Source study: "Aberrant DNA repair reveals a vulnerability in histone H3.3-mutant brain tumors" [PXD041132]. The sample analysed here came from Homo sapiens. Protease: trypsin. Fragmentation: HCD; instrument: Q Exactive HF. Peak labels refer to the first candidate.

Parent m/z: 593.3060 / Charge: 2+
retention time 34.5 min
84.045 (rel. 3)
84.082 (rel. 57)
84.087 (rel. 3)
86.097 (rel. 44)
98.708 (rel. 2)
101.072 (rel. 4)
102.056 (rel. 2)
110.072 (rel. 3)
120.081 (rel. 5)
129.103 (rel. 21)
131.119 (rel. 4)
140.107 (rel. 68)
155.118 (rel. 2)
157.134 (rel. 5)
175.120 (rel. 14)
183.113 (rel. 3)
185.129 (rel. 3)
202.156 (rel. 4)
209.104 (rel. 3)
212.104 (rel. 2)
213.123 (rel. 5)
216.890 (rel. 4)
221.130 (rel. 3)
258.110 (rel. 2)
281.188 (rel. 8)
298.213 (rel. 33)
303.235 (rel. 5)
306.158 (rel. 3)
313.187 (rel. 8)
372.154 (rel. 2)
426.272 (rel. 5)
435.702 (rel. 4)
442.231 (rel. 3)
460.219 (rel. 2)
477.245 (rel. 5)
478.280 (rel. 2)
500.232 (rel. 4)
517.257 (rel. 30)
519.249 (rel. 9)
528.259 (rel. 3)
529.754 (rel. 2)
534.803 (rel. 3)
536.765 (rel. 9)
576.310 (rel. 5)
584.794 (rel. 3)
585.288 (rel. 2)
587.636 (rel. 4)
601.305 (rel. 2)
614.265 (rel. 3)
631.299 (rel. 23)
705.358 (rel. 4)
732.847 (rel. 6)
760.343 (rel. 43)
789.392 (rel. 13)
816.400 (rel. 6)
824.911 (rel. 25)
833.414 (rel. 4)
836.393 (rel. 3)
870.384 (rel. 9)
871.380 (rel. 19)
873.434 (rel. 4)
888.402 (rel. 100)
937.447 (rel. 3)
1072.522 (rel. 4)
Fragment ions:
y1 +R: 175.120
y2 +M: 306.158
y4 +PN: 517.257
y5 +N: 631.299
y6 +E: 760.343
y7 +Q: 888.402
y8 +K[+56.0262]: 1072.522
y8^2: 536.765
b2 +LK[+56.0262]: 298.213
b3 +Q: 426.272
y4-NH3: 500.232
y7-H2O: 870.384
y7-NH3: 871.380
y7-H2O^2: 435.702
b2-NH3: 281.188
parent-NH3^2: 584.794
NP internal: 212.104
QE internal: 258.110
K[+56.0262]Q internal: 313.187
QEN internal: 372.154
K[+56.0262]QE internal: 442.231
imm E-H2O: 84.045
imm L/I: 86.097
imm Q: 101.072
imm E: 102.056
Likeliest peptide: LK[+56.0262]QENPNMR
Confidence: good, 90%
Mods: propionylation on K2
Elemental formula: C49H84N16O16S
Precursor mass error: +0.2 ppm
Intensity explained: 55%
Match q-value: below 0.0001
Protein: Coiled-coil domain-containing protein 124 (CCDC124, Q96CT7)
Location: 184-192
Organism: Homo sapiens
Neutral mass: 1184.597 Da